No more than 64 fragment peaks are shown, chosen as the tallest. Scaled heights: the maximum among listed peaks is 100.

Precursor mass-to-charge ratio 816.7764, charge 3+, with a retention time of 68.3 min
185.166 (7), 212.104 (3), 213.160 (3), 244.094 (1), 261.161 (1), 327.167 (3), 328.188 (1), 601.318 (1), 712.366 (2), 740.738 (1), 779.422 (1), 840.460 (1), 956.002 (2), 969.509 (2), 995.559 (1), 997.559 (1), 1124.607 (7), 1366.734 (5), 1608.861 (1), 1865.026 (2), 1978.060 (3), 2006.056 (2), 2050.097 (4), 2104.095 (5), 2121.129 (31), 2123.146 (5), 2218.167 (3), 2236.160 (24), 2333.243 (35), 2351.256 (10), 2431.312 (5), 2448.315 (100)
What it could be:
1) LVDAAVQRAAELELEKKQEPNP	almost certain
Elemental formula: C106H178N30O36
Monoisotopic mass: 2447.3020 Da
Precursor mass error: +2.2 ppm
Share of listed intensity explained: 87%
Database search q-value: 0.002
From protein: Homeobox protein TGIF2LX (TGIF2LX, Q8IUE1)
Location: 220-241
Organism: Homo sapiens
Peak identities: a2 185.166, y2-18 212.104, b2 213.160, y3 327.167, b3 328.188, y6 712.366, y7 840.460, y8 969.509, b10 995.559, b11 1124.607, b13 1366.734, b15 1608.861, y18 2050.097, y19-17 2104.095, y19 2121.129, y20-18 2218.167, y20 2236.160, b21 2333.243, precursor 2448.315

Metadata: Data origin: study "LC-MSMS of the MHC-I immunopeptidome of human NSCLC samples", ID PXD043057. Biological source: Homo sapiens. Experimental condition: material: lung tumor tissue; clinical group: non-small cell lung carcinoma; extract: MHC class I immunoprecipitation (W6/32), eluted peptides. Digestion protocol: none (no protease). Instrument used: orbitrap.